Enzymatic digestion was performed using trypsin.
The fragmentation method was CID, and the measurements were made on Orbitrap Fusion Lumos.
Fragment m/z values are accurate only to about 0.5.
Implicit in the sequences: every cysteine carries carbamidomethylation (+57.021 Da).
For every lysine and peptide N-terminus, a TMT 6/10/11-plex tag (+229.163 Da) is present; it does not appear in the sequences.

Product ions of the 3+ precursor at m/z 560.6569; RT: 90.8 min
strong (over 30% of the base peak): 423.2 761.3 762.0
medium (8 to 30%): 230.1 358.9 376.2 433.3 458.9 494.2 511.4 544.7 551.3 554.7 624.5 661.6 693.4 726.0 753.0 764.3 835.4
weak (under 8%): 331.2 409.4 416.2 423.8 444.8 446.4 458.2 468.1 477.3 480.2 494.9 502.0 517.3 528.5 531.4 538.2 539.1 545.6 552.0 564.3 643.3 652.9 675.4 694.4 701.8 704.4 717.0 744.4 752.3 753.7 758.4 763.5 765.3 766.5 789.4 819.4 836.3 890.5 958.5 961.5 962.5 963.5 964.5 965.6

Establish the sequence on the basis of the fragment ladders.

Precursor m/z 560.6569 at 3+ works out to 1678.949 Da neutral mass.

y-ion series, C-terminus onward, starting at 19.018 (water plus a proton):
y1 376.2: +357.2 = K(+229.16)
y2 433.3: +57.1 = G
y3 564.3: +131.0 = M
y4 693.4: +129.1 = E
y5 764.3: +70.9 = A
y6 835.4: +71.1 = A
Gap between the last y ion and the whole peptide (MH+): 844.6 = residues not identified by this step

That gives <844.6>AAEMGK; these steps do not settle the rest.

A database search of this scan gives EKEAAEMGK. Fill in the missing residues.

844.6: (+229.16)-EK(+229.16)E, 844.506 by calculation
Total: 1678.953 Da calculated, 1678.949 Da from the precursor.

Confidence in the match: 99%
Annotated peaks: 331.2 (a1), 358.9 (b2^2+), 376.2 (y1), 416.2 (y2-NH3), 423.2 (b3^2+), 433.3 (y2), 458.9 (b4^2+), 494.2 (b5^2+), 554.7 (prec-H2O^3+), 564.3 (y3), 624.5 (b7^2+), 661.6 (y8^2+), 675.4 (y4-H2O), 693.4 (y4), 694.4 (y4 isotope), 764.3 (y5), 765.3 (y5 isotope), 835.4 (y6), 836.3 (y6 isotope)